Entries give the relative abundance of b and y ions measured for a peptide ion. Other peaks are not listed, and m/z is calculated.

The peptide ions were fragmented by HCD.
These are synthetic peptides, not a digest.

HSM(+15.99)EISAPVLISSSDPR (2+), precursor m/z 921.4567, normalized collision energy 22
1704.8473,2 [y16]
1617.8153,5 [y15]
1570.7417,54 [b15]
1470.7799,2 [y14]
1341.7373,3 [y13]
1228.6532,14 [y12]
1194.6188,6 [b11]
1141.6212,5 [y11]
1081.5347,2 [b10]
1070.5841,18 [y10]
968.4506,3 [b9]
874.4629,4 [y8]
852.9273,4 [y16++]
772.3294,13 [b7]
761.3788,3 [y7]
701.2923,4 [b6]
648.2947,9 [y6]
614.2603,12 [b5]
501.1762,3 [b4]
372.1336,2 [b3]
272.1717,100 [y2]
225.0982,8 [b2]

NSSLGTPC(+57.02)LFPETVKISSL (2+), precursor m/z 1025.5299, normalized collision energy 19
1648.8615,30 [y15]
1631.8098,4 [b15]
1591.8400,6 [y14]
1503.7148,12 [b14]
1490.7924,100 [y13]
1303.5988,3 [b12]
1120.6249,24 [y10]
1077.5034,31 [b10]
973.5565,85 [y9]
968.5084,10 [y18++]
959.9826,15 [b18++]
930.4349,10 [b9]
924.9924,22 [y17++]
916.4666,12 [b17++]
881.4764,16 [y16++]
872.9506,20 [b16++]
824.9344,7 [y15++]
817.3509,4 [b8]
796.4236,4 [y14++]
747.4611,7 [y7]
745.8998,19 [y13++]
646.4134,5 [y6]
560.2675,36 [b6]
547.3450,25 [y5]
419.2500,3 [y4]
402.1983,8 [b4]
289.1143,8 [b3]
202.0822,6 [b2]

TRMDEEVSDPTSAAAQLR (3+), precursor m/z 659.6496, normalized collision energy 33
1116.5643,17 [y11]
1063.4360,100 [b9]
948.4091,14 [b8]
914.5054,62 [y9]
817.4526,41 [y8]
762.3087,88 [b6]
716.4050,69 [y7]
633.2661,16 [b5]
629.3729,38 [y6]
558.7858,22 [y11++]
558.3358,56 [y5]
504.2235,13 [b4]
487.2987,36 [y4]
457.7563,33 [y9++]
416.2616,4 [y3]
409.2299,4 [y8++]
381.6580,4 [b6++]
288.2030,22 [y2]
175.1190,27 [y1]

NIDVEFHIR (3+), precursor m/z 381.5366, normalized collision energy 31
915.4683,7 [y7]
800.4413,7 [y6]
701.3729,100 [y5]
572.3303,80 [y4]
458.2378,15 [y7++]
425.2619,59 [y3]
400.7243,17 [y6++]
351.1901,15 [y5++]
288.2030,64 [y2]
286.6688,32 [y4++]
228.1343,5 [b2]
213.1346,37 [y3++]
175.1190,45 [y1]

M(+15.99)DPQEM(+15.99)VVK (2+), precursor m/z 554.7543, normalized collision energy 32
961.4659,9 [y8]
863.3274,3 [b7]
846.4390,100 [y7]
764.2590,4 [b6]
749.3862,15 [y6]
621.3276,18 [y5]
617.2236,3 [b5]
492.2850,9 [y4]
488.1810,2 [b4]
481.2366,2 [y8++]
423.7231,92 [y7++]
375.1967,1 [y6++]
360.1224,3 [b3]
345.2496,4 [y3]
263.0696,66 [b2]
246.1812,12 [y2]
147.1128,20 [y1]

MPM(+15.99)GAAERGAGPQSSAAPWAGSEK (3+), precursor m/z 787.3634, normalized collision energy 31
1372.6492,3 [y14]
1315.6277,3 [y13]
1270.5667,2 [b13]
1218.5750,3 [y12]
1115.0212,9 [y23++]
1090.5164,25 [y11]
1066.4949,23 [y22++]
1045.4553,6 [b11]
1003.4843,19 [y10]
992.9772,69 [y21++]
988.4339,5 [b10]
964.4665,11 [y20++]
928.9479,21 [y19++]
916.4523,17 [y9]
893.4294,6 [y18++]
845.4152,27 [y8]
828.9081,4 [y17++]
793.8561,6 [b17++]
774.3781,100 [y7]
758.3376,5 [b16++]
722.3468,22 [y15++]
686.8282,2 [y14++]
679.3030,5 [b14++]
677.3253,12 [y6]
658.3175,8 [y13++]
635.7870,7 [b13++]
523.2313,4 [b11++]
504.1945,4 [b5]
491.2460,39 [y5]
433.1574,4 [b4]
423.2112,3 [y8++]
420.2089,39 [y4]
387.6927,13 [y7++]
376.1359,5 [b3]
363.1874,14 [y3]
276.1554,7 [y2]
229.1005,8 [b2]
147.1128,16 [y1]